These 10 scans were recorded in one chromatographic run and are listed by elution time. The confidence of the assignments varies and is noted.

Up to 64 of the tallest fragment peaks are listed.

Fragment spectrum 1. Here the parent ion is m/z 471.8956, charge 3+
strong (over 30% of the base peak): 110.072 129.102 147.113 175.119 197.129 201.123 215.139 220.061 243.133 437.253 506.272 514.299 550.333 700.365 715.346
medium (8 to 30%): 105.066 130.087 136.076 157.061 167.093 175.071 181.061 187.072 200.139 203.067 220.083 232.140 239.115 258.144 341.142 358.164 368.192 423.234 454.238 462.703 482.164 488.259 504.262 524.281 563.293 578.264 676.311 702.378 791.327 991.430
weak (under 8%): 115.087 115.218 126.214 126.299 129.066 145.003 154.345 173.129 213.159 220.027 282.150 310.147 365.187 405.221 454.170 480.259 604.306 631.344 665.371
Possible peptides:
1. HTAITVDGDH[Carbamidomethyl]YK - moderate, 70%
What each peak is: H immonium at 110.072 | y1-H2O at 129.102 | y1-NH3 at 130.087 | Y immonium at 136.076 | y1 at 147.113 | b2 at 239.115 | b3 at 310.147 | b4-H2O at 405.221 | b4 at 423.234 | internal DGDH[Carbamidomethyl] at 482.164 | y3 at 504.262 | b5-H2O at 506.272 | b5 at 524.281 | y5 at 676.311 | y6 at 791.327 | y8 at 991.430

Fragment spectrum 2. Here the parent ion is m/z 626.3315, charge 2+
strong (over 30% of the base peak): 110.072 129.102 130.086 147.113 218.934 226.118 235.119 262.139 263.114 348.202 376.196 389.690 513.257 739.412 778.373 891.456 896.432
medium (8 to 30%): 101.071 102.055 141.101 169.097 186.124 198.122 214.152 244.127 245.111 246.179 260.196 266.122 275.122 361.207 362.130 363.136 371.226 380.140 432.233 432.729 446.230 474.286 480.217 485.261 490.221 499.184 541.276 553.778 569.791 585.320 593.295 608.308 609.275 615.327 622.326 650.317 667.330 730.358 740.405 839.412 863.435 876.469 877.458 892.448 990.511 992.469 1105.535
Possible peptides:
1. LGK[Carbamidomethyl]GATYDEIK - moderate, 75%
What each peak is: E immonium at 102.055 | y1-H2O at 129.102 | y1-NH3 at 130.086 | y1 at 147.113 | y2 at 260.196 | y3-H2O at 371.226 | y9(2+) at 541.276 | y10(2+) at 569.791 | y5 at 667.330 | y7 at 839.412 | b8 at 863.435 | y8 at 896.432 | b9 at 992.469 | b10 at 1105.535

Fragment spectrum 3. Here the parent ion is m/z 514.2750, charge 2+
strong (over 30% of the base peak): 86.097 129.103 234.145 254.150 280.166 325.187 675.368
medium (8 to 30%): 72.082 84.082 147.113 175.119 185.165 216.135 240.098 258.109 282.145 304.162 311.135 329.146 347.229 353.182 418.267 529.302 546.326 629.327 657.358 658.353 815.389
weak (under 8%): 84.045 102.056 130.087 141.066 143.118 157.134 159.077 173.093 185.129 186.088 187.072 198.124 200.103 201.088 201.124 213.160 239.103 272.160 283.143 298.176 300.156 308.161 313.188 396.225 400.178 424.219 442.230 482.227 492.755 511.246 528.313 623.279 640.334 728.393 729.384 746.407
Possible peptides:
1. AD[Dehydrated]LAEQAISK - moderate, 80%
What each peak is: E-H2O immonium at 84.045 | K-NH3 immonium at 84.082 | L/I immonium at 86.097 | E immonium at 102.056 | y1-H2O at 129.103 | y1-NH3 at 130.087 | a2 at 141.066 | y1 at 147.113 | internal LA-CO at 157.134 | internal AE-CO at 173.093 | internal LA at 185.129 | internal QA at 200.103 | internal AE at 201.088 | internal IS at 201.124 | y2-H2O at 216.135 | y2 at 234.145 | internal EQ-H2O at 240.098 | a3 at 254.150 | internal EQ at 258.109 | internal AIS at 272.160 | b3 at 282.145 | internal AEQ-H2O at 311.135 | internal QAI at 313.188 | a4 at 325.187 | internal AEQ at 329.146 | y3 at 347.229 | b4 at 353.182 | y4 at 418.267 | internal LAEQ at 442.230 | b5 at 482.227 | y5-H2O at 528.313 | y5-NH3 at 529.302 | y5 at 546.326 | y6-H2O at 657.358 | y6 at 675.368 | y7-H2O at 728.393 | y7-NH3 at 729.384 | y7 at 746.407

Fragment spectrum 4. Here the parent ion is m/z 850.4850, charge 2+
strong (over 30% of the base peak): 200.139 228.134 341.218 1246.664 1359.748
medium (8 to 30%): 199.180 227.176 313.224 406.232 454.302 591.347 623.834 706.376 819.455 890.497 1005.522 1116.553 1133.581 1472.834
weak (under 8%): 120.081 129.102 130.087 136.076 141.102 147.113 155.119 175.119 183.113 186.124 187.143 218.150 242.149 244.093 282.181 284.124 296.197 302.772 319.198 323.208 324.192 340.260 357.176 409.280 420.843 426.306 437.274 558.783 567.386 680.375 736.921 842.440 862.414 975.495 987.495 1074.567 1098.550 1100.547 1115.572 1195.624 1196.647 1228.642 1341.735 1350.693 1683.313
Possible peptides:
1. NLILLQDALDK[Carbamidomethyl]STAK - strong, 90%
What each peak is: y1-H2O at 129.102 | y1-NH3 at 130.087 | y1 at 147.113 | internal LI-CO at 199.180 | a2 at 200.139 | y2 at 218.150 | internal LI at 227.176 | b2 at 228.134 | internal LQ at 242.149 | internal QD at 244.093 | a3 at 313.224 | y3 at 319.198 | b3-H2O at 323.208 | b3-NH3 at 324.192 | internal LIL at 340.260 | b3 at 341.218 | internal LQD at 357.176 | y4 at 406.232 | a4 at 426.306 | b4-NH3 at 437.274 | b4 at 454.302 | y10-NH3(2+) at 558.783 | b5 at 567.386 | y5 at 591.347 | y11(2+) at 623.834 | y12(2+) at 680.375 | y6 at 706.376 | y13(2+) at 736.921 | y7 at 819.455 | y8 at 890.497 | y9 at 1005.522 | y10-H2O at 1115.572 | y10-NH3 at 1116.553 | y10 at 1133.581 | y11 at 1246.664 | y12-H2O at 1341.735 | y12 at 1359.748 | y13 at 1472.834

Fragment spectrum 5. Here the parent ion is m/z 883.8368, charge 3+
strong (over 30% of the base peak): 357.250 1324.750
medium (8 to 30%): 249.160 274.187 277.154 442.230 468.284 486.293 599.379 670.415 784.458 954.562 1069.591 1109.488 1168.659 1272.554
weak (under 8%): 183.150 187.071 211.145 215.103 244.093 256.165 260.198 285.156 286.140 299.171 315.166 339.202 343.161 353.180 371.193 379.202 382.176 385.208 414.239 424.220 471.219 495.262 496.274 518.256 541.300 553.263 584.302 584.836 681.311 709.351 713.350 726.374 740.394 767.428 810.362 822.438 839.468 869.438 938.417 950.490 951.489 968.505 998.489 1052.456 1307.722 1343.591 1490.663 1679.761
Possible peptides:
1. RDLLEPYPALRGVVDAVNALEPIK with an M+1 precursor - strong, 90%
What each peak is: internal PI-CO at 183.150 | internal DA at 187.071 | internal PI at 211.145 | internal VD at 215.103 | internal GVV at 256.165 | y2 at 260.198 | internal AVN at 285.156 | internal VDA at 286.140 | internal NAL at 299.171 | y3 at 357.250 | internal GVVD at 371.193 | internal VVDA at 385.208 | y4-H2O at 468.284 | y4 at 486.293 | y11(2+) at 584.836 | y5 at 599.379 | y6 at 670.415 | y7-NH3 at 767.428 | y7 at 784.458 | y9 at 954.562 | y10 at 1069.591 | b11-NH3 at 1307.722 | b11 at 1324.750

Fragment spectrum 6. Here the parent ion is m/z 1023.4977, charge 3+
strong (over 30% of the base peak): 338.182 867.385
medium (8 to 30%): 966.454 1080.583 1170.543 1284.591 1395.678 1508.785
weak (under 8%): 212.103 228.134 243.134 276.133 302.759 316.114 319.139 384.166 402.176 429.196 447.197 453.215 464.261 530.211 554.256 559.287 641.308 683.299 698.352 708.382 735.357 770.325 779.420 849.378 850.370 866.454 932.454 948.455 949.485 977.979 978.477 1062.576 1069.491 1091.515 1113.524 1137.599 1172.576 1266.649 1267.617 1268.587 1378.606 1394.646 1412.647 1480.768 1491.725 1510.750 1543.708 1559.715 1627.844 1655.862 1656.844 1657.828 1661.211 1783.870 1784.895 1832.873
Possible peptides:
1. NIVHPFASTIGEELFQNGFVPSETDYR with an M+1 precursor - very strong, 99%
What each peak is: b2 at 228.134 | internal EL at 243.134 | internal FQ at 276.133 | internal GEE at 316.114 | internal NGF at 319.139 | y2 at 338.182 | internal IGEE at 429.196 | internal FQNG at 447.197 | y3 at 453.215 | b4 at 464.261 | internal PSETD at 530.211 | y4 at 554.256 | y5 at 683.299 | b13(2+) at 698.352 | b6 at 708.382 | y6 at 770.325 | b7 at 779.420 | y7-H2O at 849.378 | y7-NH3 at 850.370 | b8 at 866.454 | y7 at 867.385 | y8-H2O at 948.455 | b17(2+) at 949.485 | y8 at 966.454 | b18(2+) at 977.979 | b18(2+) isotope at 978.477 | b10-H2O at 1062.576 | b10 at 1080.583 | y9 at 1113.524 | b11 at 1137.599 | y10 at 1170.543 | b12 at 1266.649 | y11 at 1284.591 | y12-H2O at 1394.646 | b13 at 1395.678 | y12 at 1412.647 | b14 at 1508.785 | y13 at 1559.715 | a15 at 1627.844 | b15 at 1655.862

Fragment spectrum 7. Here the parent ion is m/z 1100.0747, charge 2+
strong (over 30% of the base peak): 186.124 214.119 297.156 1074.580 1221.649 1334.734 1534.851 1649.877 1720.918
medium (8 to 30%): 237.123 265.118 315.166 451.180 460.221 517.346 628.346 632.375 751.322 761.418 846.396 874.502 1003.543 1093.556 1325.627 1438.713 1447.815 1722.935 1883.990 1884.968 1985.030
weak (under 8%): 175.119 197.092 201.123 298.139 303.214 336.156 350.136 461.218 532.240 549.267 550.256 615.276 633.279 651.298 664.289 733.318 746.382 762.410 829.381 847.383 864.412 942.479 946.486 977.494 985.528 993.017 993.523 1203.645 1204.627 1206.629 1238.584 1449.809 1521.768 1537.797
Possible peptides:
1. NVTYADSLIFAEIEDTIRK with an M+1 precursor - very strong, 99%
What each peak is: a2 at 186.124 | b2-NH3 at 197.092 | internal VT at 201.123 | b2 at 214.119 | internal TY-CO at 237.123 | internal TY at 265.118 | b3-H2O at 297.156 | b3-NH3 at 298.139 | y2 at 303.214 | b3 at 315.166 | internal TYA at 336.156 | internal YAD at 350.136 | internal TYAD at 451.180 | b4-H2O at 460.221 | y4 at 517.346 | b5-NH3 at 532.240 | b5 at 549.267 | y5 at 632.375 | b6 at 664.289 | b7-H2O at 733.318 | b7 at 751.322 | y6 at 761.418 | b8-H2O at 846.396 | b8-NH3 at 847.383 | b8 at 864.412 | y7 at 874.502 | b9 at 977.494 | y8-H2O at 985.528 | y17(2+) at 993.017 | y17(2+) isotope at 993.523 | y8 at 1003.543 | y9 at 1074.580 | y10-H2O at 1203.645 | y10-NH3 at 1204.627 | y10 at 1221.649 | y11 at 1334.734 | y12 at 1447.815 | y13 at 1534.851 | y14 at 1649.877 | y15 at 1720.918 | y16 at 1883.990 | y17 at 1985.030

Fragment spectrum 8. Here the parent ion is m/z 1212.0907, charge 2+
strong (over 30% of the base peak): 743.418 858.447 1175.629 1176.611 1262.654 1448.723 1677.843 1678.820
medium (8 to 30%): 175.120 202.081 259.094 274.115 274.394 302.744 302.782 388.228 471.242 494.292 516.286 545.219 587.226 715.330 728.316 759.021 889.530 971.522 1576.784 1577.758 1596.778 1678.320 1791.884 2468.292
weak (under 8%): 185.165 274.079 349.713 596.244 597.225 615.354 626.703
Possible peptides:
1. SNLDDSITQWSGFLDQVQNVR with an M+1 precursor - very strong, 99%
What each peak is: y1 at 175.120 | b2 at 202.081 | y3 at 388.228 | y4 at 516.286 | b5 at 545.219 | y5 at 615.354 | b7-NH3 at 728.316 | y6 at 743.418 | y7 at 858.447 | y8 at 971.522 | y10 at 1175.629 | y11 at 1262.654 | y12 at 1448.723 | y13 at 1576.784 | y14 at 1677.843

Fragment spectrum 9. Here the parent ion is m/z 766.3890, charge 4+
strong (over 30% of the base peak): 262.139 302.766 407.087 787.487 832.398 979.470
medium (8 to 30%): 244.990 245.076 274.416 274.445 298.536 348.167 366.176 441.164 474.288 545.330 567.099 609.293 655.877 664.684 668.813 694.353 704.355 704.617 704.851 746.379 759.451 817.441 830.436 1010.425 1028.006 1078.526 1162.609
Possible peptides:
1. DLHSGVFGGTVHEAMPDLC[Carbamidomethyl]HLLSILVDK with an M+2 precursor - strong, 90%
What each peak is: y2 at 262.139 | b3-H2O at 348.167 | b3 at 366.176 | y4 at 474.288 | b6 at 609.293 | y11(2+) at 655.877 | b13(2+) at 668.813 | y7 at 787.487

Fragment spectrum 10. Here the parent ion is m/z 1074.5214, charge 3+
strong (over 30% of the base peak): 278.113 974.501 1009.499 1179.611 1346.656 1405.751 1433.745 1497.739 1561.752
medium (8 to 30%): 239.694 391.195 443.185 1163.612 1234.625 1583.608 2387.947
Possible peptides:
1. YNLNYVAMDGNIGC[Carbamidomethyl]LVNGAGLAM[Oxidation]ATMDIIK with an M+3 precursor - very weak, 35%
2. YNLNYVAMDGNIGC[Carbamidomethyl]LVNGAGLAMATM[Oxidation]DIIK with an M+3 precursor - very weak, 15%
Too few site-determining ions to place the modification firmly.
What each peak is (best match): b2 at 278.113 | b3 at 391.195 | y9 at 1009.499 | y11 at 1179.611

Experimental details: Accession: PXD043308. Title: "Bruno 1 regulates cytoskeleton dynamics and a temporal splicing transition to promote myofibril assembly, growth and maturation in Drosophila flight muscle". The sample under study is from Drosophila melanogaster. Recorded for this sample: material: flight muscle. The peptides come from proteins digested with trypsin. Mass spectrometer: Q Exactive HF. Fragmentation method: HCD.